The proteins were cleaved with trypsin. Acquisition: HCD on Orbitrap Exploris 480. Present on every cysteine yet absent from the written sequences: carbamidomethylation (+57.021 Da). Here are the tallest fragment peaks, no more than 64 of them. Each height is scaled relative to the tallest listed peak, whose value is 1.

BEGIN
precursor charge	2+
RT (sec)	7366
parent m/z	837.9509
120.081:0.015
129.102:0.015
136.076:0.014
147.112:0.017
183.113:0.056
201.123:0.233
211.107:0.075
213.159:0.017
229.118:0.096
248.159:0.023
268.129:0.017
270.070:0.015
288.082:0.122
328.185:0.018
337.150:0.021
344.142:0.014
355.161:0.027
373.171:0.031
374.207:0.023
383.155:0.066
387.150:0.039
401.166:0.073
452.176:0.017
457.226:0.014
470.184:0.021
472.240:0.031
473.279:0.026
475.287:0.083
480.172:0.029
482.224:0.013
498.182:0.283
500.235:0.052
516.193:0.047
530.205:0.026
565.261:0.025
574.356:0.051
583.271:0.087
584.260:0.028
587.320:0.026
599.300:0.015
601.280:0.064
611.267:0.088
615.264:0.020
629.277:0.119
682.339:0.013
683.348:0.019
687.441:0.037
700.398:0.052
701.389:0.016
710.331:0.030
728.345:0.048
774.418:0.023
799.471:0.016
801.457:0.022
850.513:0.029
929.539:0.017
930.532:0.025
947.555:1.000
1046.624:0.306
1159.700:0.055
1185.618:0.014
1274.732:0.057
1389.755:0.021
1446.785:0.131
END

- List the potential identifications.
  EVGDDIVPYLVNLTK, high, 99%

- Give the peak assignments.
  - 147.11: y1
- 248.16: y2
- 475.29: y4
- 574.36: y5
- 687.44: y6
- 947.56: y8
- 1046.62: y9
- 1159.70: y10
- 1274.73: y11
- 1389.76: y12
- 1446.79: y13
- 229.12: b2
- 401.17: b4
- 516.19: b5
- 629.28: b6
- 728.35: b7
- 129.10: y1-H2O
- 929.54: y8-H2O
- 930.53: y8-NH3
- 211.11: b2-H2O
- 268.13: b3-H2O
- 383.16: b4-H2O
- 498.18: b5-H2O
- 611.27: b6-H2O
- 710.33: b7-H2O
- 201.12: a2
- 373.17: a4
- 601.28: a6
- 213.16: IV internal
- 288.08: GDD internal
- 328.19: DIV internal
- 344.14: DDI internal
- 374.21: PYL internal
- 387.15: VGDD internal
- 473.28: IVPY internal
- 587.32: PYLVN internal
- 700.40: PYLVNL internal
- 136.08: Imm-Y

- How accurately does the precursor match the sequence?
  The deviation from the calculated m/z of 837.9511 is -0.2 ppm.

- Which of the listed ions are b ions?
  b2, b4, b5, b6 and b7.

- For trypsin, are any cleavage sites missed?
  Zero missed sites.